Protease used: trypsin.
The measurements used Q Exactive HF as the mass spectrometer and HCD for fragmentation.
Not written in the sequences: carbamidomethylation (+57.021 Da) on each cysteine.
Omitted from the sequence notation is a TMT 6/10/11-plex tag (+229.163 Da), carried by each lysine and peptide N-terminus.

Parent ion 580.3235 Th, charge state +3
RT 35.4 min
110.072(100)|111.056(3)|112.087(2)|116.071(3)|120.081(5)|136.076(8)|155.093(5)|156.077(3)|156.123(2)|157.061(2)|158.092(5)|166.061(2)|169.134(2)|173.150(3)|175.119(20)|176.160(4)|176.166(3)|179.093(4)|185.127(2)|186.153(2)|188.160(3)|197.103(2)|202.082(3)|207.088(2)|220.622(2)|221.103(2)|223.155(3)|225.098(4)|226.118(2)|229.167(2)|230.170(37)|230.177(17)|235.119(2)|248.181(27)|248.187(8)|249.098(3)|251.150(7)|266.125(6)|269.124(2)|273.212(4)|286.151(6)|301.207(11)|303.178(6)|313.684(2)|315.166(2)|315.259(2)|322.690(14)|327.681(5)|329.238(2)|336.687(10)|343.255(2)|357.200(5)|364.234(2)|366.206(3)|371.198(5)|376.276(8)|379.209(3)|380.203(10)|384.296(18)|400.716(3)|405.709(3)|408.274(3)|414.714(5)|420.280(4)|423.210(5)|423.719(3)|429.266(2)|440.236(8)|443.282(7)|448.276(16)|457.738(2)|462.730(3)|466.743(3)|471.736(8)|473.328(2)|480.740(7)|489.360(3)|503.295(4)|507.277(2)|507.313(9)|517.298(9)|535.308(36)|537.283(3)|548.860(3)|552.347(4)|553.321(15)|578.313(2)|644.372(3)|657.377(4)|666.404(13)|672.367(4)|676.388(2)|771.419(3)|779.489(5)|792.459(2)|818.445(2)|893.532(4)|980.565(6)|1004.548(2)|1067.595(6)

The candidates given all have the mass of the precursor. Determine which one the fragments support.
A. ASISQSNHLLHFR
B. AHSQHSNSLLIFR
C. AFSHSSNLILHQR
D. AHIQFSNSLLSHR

Choose C, AFSHSSNLILHQR. The number of matched b and y ions is 2 for A, 2 for B, 19 for C and 2 for D.

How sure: firm
Identified fragments:
| m/z | ion |
|---|---|
| 110.072 | imm(H) |
| 112.087 | imm(R-NH3) |
| 120.081 | imm(F) |
| 158.092 | y1-NH3 |
| 175.119 | y1 |
| 197.103 | SH-CO internal |
| 202.082 | SN internal |
| 207.088 | SH-H2O internal |
| 220.622 | y3^2 |
| 223.155 | LH-CO internal |
| 225.098 | SH internal |
| 230.170 | tag ion |
| 251.150 | LH internal |
| 266.125 | HQ internal |
| 273.212 | a1 |
| 286.151 | y2-NH3 |
| 301.207 | b1 |
| 303.178 | y2 |
| 315.166 | SNL internal |
| 327.681 | b4-H2O^2 |
| 336.687 | b4^2 |
| 364.234 | ILH internal |
| 371.198 | b5-H2O^2 |
| 379.209 | LHQ internal |
| 380.203 | b5^2 |
| 414.714 | b6-H2O^2 |
| 420.280 | a2 |
| 423.210 | y3-NH3 |
| 423.719 | b6^2 |
| 440.236 | y3 |
| 448.276 | b2 |
| 471.736 | b7-H2O^2 |
| 480.740 | b7^2 |
| 507.313 | a3 |
| 517.298 | b3-H2O |
| 535.308 | b3 |
| 537.283 | b8^2 |
| 553.321 | y4 |
| 644.372 | a4 |
| 666.404 | y5 |
| 672.367 | b4 |
| 779.489 | y6 |
| 893.532 | y7 |
| 980.565 | y8 |
| 1067.595 | y9 |